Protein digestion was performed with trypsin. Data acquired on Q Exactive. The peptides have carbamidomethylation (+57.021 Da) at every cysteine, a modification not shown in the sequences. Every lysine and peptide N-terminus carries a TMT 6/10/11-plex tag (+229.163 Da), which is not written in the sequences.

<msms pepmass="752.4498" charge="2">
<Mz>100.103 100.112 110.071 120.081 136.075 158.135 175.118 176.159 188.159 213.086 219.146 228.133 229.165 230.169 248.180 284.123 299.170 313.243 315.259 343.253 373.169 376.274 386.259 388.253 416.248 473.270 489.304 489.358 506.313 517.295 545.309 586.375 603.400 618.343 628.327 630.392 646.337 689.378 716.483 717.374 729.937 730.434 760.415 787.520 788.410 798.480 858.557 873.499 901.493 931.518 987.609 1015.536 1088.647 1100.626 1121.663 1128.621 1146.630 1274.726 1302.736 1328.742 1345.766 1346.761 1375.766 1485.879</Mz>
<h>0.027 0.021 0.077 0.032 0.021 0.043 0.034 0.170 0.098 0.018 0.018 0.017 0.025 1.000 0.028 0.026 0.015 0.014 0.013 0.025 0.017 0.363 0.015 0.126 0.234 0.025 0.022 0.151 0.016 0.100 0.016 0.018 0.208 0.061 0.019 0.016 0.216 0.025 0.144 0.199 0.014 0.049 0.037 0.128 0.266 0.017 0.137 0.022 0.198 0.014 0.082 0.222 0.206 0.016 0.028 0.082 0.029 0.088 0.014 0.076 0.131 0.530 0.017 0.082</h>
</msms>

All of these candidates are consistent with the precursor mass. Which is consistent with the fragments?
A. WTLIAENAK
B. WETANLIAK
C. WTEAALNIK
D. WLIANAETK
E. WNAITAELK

Option C. b and y ions with a match: 7 for A, 8 for B, 15 for C, 4 for D and 6 for E.

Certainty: secure
Peak annotations:
230.169  intact tag
376.274  y1
788.410  b5
416.248  b1
1015.536  b7
646.337  b3
603.400  y3
1088.647  y8
717.374  b4
901.493  b6
489.358  y2
716.483  y4
858.557  y6
787.520  y5
388.253  a1
517.295  b2
1128.621  b8
618.343  a3
760.415  a5
689.378  a4
489.304  a2
873.499  a6
628.327  b3-18
586.375  y3-17
228.133  int LN
373.169  int TEAA
1100.626  a8
299.170  int ALN